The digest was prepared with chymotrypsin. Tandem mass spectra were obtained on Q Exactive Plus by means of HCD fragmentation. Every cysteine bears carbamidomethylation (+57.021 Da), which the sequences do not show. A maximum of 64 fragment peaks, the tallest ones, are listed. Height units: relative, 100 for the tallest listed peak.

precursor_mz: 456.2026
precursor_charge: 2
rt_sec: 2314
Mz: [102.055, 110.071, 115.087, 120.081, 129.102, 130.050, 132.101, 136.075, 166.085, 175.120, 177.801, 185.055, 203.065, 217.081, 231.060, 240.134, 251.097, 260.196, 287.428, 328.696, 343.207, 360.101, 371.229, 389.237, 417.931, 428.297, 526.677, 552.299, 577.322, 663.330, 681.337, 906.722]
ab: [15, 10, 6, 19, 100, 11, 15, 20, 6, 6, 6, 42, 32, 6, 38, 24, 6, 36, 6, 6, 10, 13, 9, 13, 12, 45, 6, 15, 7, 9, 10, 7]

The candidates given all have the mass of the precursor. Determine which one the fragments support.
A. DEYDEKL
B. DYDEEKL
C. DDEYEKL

C

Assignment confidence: secure, 99%
Annotation:
imm(E): 102.06
y1: 132.10
imm(Y): 136.08
a2: 203.07
b2: 231.06
y2: 260.20
b3: 360.10
y3-H2O: 371.23
y3: 389.24
y4: 552.30
y5-H2O: 663.33
y5: 681.34